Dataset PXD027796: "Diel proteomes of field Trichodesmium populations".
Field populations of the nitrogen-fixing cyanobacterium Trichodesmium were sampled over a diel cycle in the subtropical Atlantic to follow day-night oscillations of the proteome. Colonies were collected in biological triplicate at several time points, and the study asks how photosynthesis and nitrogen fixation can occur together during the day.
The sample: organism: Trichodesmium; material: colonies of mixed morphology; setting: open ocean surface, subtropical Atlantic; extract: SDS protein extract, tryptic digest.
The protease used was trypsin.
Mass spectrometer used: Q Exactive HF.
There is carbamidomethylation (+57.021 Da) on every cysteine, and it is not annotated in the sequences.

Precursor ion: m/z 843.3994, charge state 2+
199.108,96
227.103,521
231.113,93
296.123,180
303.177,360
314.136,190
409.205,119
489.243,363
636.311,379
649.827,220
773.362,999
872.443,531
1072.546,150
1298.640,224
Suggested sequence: [-17.0265]-QFEPESIVHFGEQR, 99%
Chemical formula: C76H108N20O24; Error: -0.2 ppm; Backbone bonds with an ion: 7 of 13; Neutral mass: 1684.784 Da
Marked peaks: 303.18: y2, 489.24: y4, 636.31: y5, 773.36: y6, 872.44: y7, 1072.55: y9, 1298.64: y11, 649.83: y11^2, 231.11: a2, 199.11: internal EP-28, 227.10: internal EP, 296.12: internal PES-18, 314.14: internal PES